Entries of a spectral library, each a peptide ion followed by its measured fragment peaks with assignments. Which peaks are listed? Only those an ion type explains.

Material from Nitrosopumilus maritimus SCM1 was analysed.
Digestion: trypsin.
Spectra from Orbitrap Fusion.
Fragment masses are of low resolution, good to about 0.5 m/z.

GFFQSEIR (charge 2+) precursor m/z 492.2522
120.09:100 (immonium F)|504.35:74 (y4)|177.15:72 (a2)|779.47:68 (y6)|632.41:65 (y5)|780.46:35 (y6 13C)|288.27:24 (y2)|615.39:22 (y5-NH3)|
505.31:20 (y4 13C)|205.14:18 (b2)|633.38:18 (y5 13C)|175.17:13 (y1)|390.27:10 (y6^2+)|614.40:10 (y5-H2O)|417.31:7 (y3)|616.37:6 (y5-NH3 13C)|
352.20:4 (b3)|187.14:4 (b2-H2O)|271.25:3 (y2-NH3)|762.43:3 (y6-NH3)|483.27:3 (precursor-H2O^2+)|761.45:3 (y6-H2O)
Conf.: high

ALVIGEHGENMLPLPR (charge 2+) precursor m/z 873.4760
1349.74:100 (y12)|1246.66:95 (b12-H2O)|482.35:86 (y4)|1026.62:86 (y9)|1163.65:79 (y10)|284.23:73 (b3)|1350.73:62 (y12 13C)|185.11:60 (b2)|
731.93:59 (y13^2+)|781.47:55 (y14^2+)|582.35:48 (y10^2+)|675.40:48 (y12^2+)|1462.83:42 (y13)|1264.69:38 (b12)|720.51:29 (b7)|272.22:29 (y2)|
1164.65:27 (y10 13C)|1027.60:24 (y9 13C)|840.51:24 (y7)|1292.74:23 (y11)|864.48:20 (precursor-H2O^2+)|595.46:19 (y5)|1265.70:18 (b12 13C)|1151.61:17 (b11)|
483.33:17 (y4 13C)|1463.80:17 (y13 13C)|969.56:16 (y8)|692.46:15 (a7)|1474.90:14 (b14)|1247.52:13 (b12-H2O 13C)|970.41:13 (y8 13C)|465.36:13 (y4-NH3)|
906.57:10 (b9)|1561.82:10 (y14)|1475.78:10 (b14 13C)|777.50:10 (b8)|397.39:9 (b4)
Conf.: high

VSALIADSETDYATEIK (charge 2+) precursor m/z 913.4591
1342.67:100 (y12)|1271.59:52 (y11)|1343.64:37 (y12 13C)|1455.77:32 (y13)|258.10:31 (b3)|371.20:29 (b4)|240.10:25 (b3-H2O)|1156.55:25 (y10)|
343.30:22 (a4)|1069.58:20 (y9)|456.29:19 (a5)|147.07:19 (y1)|353.20:17 (b4-H2O)|260.19:16 (y2)|1272.61:15 (y11 13C)|1456.73:15 (y13 13C)|
561.35:14 (y5)|940.60:13 (y8)
Conf.: high

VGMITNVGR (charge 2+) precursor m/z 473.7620
546.38:100 (y5)|847.53:62 (y8)|659.43:57 (y6)|104.08:40 (immonium M)|848.49:33 (y8 13C)|547.35:25 (y5 13C)|660.42:24 (y6 13C)|790.47:19 (y7)|
288.15:17 (b3)|445.33:15 (y4)|687.43:14 (a7)|157.06:12 (b2)|129.11:10 (a2)|791.47:9 (y7 13C)|232.20:7 (y2)|175.17:7 (y1)|
373.27:5 (a4)|331.26:4 (y3)|215.16:4 (y2-NH3)|446.26:4 (y4 13C)|428.30:4 (y4-NH3)|616.42:3 (b6)|502.31:3 (b5)|641.38:2 (y6-H2O)|
829.53:2 (y8-H2O)|270.22:2 (b3-H2O)
Conf.: high

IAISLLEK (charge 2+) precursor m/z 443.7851
702.49:100 (y6)|773.53:91 (y7)|389.32:82 (y3)|157.14:75 (a2)|502.34:71 (y4)|589.42:65 (y5)|185.15:59 (b2)|774.52:46 (y7 13C)|
703.51:40 (y6 13C)|129.15:31 (y1-H2O)|503.36:26 (y4 13C)|258.16:25 (y2-H2O)|276.21:24 (y2)|385.28:24 (b4)|147.15:23 (y1)|590.41:19 (y5 13C)|
367.27:14 (b4-H2O)|390.31:12 (y3 13C)
Conf.: high